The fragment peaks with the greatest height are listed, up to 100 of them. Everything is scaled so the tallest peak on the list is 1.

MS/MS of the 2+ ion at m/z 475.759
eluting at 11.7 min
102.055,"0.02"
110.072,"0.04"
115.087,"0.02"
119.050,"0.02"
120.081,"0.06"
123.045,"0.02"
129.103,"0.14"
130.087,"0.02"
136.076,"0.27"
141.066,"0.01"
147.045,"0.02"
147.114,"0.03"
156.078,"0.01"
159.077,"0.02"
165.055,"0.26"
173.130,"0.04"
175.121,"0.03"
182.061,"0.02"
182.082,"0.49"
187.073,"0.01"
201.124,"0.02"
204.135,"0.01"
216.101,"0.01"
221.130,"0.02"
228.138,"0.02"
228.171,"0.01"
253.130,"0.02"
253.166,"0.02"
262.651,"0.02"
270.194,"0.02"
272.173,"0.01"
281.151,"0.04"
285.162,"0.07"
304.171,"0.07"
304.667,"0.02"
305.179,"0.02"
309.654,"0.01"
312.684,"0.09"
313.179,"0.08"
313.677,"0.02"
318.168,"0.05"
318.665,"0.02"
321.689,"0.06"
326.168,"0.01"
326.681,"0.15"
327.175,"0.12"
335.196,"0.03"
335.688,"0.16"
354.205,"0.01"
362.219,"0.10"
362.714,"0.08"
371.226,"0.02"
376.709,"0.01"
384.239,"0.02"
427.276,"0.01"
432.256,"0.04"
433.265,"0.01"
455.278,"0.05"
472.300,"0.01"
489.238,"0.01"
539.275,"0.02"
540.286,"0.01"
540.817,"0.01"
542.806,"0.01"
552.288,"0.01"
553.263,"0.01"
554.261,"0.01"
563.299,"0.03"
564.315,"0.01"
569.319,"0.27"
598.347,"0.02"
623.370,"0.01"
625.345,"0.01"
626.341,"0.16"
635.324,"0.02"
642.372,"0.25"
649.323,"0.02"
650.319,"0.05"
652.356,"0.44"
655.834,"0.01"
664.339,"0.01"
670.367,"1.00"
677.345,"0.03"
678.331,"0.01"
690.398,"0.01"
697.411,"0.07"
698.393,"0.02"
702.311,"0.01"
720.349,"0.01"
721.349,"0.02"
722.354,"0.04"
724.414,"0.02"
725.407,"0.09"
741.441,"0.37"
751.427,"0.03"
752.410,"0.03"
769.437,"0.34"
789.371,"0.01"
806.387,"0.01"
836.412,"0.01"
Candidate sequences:
1. IRNANTVY, high
PTMs: none | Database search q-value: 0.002 | Observed mass: 949.503 Da | Cleavage: one end was not made by the enzyme
Ion assignments:
136.076	imm(Y)
173.130	internal TV-CO
182.082	y1+
201.124	internal TV
216.101	internal NT
228.138	b4++
253.166	b2-NH3+
270.194	b2+
281.151	y2+
285.162	b5++
326.681	b6-H2O++
327.175	b6-NH3++
335.688	b6++
376.709	b7-NH3++
384.239	b3+
455.278	b4+
552.288	b5-NH3+
569.319	b5+
642.372	a6+
652.356	b6-H2O+
670.367	b6+
741.441	a7+
751.427	b7-H2O+
752.410	b7-NH3+
769.437	b7+

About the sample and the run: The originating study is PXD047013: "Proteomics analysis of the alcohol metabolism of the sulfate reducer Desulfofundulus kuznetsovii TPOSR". In terms of species, the sample is from Desulfofundulus sp. TPOSR. The peptides result from digestion with trypsin. Mass spectrometer Orbitrap Exploris 480, fragmentation HCD.